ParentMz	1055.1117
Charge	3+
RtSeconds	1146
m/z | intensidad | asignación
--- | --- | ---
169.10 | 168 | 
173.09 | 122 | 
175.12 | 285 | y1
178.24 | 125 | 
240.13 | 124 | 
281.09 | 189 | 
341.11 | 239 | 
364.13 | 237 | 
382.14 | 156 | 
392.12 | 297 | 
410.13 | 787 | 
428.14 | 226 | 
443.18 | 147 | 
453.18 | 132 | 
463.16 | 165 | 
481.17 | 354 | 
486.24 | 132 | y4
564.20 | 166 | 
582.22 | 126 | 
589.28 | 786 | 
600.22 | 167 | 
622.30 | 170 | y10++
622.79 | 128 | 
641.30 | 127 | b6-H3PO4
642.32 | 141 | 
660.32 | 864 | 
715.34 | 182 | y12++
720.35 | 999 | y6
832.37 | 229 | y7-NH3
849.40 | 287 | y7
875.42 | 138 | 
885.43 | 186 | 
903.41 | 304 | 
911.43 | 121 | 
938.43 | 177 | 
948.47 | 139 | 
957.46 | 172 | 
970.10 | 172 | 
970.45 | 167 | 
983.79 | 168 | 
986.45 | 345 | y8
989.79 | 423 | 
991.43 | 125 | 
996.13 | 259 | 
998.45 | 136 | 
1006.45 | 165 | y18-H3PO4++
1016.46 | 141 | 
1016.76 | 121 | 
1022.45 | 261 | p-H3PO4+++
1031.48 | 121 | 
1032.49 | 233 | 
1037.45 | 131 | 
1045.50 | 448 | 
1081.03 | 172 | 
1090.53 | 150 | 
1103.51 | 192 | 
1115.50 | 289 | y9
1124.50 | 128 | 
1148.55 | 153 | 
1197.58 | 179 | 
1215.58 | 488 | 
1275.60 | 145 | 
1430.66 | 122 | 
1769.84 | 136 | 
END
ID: S[Phospho]ASQERSLDEGVS[Phospho]VEGEKEHEPHSSHR
Chance of being right: 0.40
Lower-ranked matches: SAS[Phospho]QERSLDEGVS[Phospho]VEGEKEHEPHSSHR 0.15; S[Phospho]ASQERS[Phospho]LDEGVSVEGEKEHEPHSSHR 0.15; SASQERS[Phospho]LDEGVS[Phospho]VEGEKEHEPHSSHR 0.05

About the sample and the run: Species of origin: Mus musculus. Sample details: strain: C57; material: sensorimotor cortex homogenate; treatment: alpha-synuclein preformed fibrils; time: 3 months post-injection; extract: phosphopeptide enrichment (PolyMAC). Protein digestion was performed with trypsin. These are HCD spectra acquired on Orbitrap Fusion Lumos.